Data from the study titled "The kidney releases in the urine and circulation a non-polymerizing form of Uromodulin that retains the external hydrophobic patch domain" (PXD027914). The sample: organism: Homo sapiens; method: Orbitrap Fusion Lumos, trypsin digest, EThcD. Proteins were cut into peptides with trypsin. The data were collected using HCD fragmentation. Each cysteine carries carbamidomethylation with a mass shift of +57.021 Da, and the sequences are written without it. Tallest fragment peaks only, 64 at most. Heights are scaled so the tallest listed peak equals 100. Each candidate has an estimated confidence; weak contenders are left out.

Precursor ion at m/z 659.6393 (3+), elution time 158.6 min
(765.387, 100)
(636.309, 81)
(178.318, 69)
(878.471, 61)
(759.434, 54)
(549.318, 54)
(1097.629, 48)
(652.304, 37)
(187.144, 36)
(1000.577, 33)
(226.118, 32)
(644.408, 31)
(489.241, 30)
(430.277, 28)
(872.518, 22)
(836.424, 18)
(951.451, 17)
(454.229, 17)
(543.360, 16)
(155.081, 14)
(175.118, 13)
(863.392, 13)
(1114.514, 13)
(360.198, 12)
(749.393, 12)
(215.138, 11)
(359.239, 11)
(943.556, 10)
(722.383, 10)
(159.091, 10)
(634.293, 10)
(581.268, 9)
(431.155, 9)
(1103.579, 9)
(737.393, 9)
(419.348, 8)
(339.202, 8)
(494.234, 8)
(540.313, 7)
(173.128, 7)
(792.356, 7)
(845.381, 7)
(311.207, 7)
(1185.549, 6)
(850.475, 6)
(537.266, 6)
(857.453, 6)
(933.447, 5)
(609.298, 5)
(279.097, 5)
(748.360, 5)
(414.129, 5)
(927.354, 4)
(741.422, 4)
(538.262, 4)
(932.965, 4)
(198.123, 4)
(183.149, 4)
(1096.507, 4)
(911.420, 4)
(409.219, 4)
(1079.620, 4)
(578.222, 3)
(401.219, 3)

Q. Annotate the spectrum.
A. 175.118 is y1 +R, 360.198 is y3 +NA, 489.241 is y4 +E, 636.309 is y5 +F, 749.393 is y6 +L, 836.424 is y7 +S, 951.451 is y8 +D, 1114.514 is y9 +Y, 1185.549 is y10 +A, 215.138 is b2 +TI, 401.219 is b3 +W, 792.356 is b6 +EDF, 863.392 is b7 +A, 933.447 is y8-18, 1096.507 is y9-18, 845.381 is b7-18, 187.144 is a2, 431.155 is int(WED), 578.222 is int(WEDF), 159.091 is immonium W

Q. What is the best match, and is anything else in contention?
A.
1. TIWEDFAYDSLFENAR [99%]

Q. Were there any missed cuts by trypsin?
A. No missed sites.

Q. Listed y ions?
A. y1, y3, y4, y5, y6, y7, y8, y9 and y10.

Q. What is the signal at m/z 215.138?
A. Ion b2 is the peak at m/z 215.138: the first 2 residues (TI), charge 1+.

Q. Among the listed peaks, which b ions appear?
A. b2, b3, b6 and b7.